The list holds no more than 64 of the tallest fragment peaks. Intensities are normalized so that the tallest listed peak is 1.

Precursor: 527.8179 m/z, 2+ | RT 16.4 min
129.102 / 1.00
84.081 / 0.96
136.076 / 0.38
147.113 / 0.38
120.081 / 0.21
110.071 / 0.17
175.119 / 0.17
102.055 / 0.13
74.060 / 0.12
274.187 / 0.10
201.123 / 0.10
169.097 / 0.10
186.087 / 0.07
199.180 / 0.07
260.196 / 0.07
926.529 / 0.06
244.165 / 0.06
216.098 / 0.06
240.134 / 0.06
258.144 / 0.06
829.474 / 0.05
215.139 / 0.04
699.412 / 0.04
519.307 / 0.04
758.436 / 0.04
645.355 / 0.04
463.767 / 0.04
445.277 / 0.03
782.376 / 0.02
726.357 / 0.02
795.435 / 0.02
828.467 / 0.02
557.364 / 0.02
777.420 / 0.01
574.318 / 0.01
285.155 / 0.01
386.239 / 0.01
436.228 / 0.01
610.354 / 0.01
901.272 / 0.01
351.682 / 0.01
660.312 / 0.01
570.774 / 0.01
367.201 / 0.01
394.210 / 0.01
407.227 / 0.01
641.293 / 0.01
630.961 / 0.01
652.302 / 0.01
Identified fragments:
y1+ 147.113
y2+ 260.196
y4+ 445.277
y5+ 574.318
y6+ 645.355
y7+ 758.436
y8+ 829.474
y9+ 926.529
y9++ 463.767
b6+ 610.354
b8+ 795.435
y1-H2O+ 129.102
b8-H2O+ 777.420
precursor-NH3++ 519.307
K-NH3 immonium 84.081
E immonium 102.055
Sequences that fit:
#1 KPAIAEANIK, probability 99%
Modifications: none; Formula: C47H83N13O14; Precursor mass error: +2.8 ppm; Intensity explained: 59%; Measured neutral mass: 1053.621 Da; Residues the ladder does not order: A7-N8

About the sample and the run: Protein digestion was performed with trypsin. Run on Q Exactive HF.